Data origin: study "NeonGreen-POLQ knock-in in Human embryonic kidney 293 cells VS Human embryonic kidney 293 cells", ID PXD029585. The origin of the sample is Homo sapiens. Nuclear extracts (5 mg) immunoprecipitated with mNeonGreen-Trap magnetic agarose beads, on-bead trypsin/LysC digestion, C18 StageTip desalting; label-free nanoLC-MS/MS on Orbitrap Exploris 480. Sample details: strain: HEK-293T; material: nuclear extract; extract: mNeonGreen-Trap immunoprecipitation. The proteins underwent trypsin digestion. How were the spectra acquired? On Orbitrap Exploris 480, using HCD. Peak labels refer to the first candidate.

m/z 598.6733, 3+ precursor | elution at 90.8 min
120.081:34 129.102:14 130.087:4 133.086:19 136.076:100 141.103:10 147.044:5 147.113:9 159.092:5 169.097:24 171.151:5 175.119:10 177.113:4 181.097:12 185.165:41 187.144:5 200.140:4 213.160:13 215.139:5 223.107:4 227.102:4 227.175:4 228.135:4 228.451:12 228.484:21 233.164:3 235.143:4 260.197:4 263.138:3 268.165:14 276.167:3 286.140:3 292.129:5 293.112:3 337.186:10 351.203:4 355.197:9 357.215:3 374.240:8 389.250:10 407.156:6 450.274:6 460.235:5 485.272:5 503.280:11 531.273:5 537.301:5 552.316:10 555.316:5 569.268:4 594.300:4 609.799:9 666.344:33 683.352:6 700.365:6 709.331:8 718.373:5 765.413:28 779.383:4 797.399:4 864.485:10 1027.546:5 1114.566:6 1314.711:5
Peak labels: 136.076: immonium Y | 185.165: a2 | 666.344: y5 | 765.413: y6 | 169.097: internal PA | 268.165: internal PAV | 129.102: y1-18 | 213.160: b2 | 503.280: y4 | 864.485: y7 | 141.103: internal PA-28 | 147.113: y1 | 355.197: internal PAVS | 374.240: y3 | 407.156: internal YEN | 485.272: y4-18 | 1027.546: y8 | 555.316: internal PAVSIS | 130.087: y1-17 | 235.143: internal YV-28 | 260.197: y2 | 228.135: internal NL | 200.140: internal NL-28 | 293.112: internal YE | 357.215: y3-17 | 263.138: internal YV
Proposed peptides:
  VIPAVSISYVVYENLK - 99%
Formula: C85H136N18O24; Calculated mass: 1792.9975 Da; Matched intensity: 57%; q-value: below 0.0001; Species: Homo sapiens; Observed mass: 1792.998 Da; Order taken from the database: V1-I2, P3-S8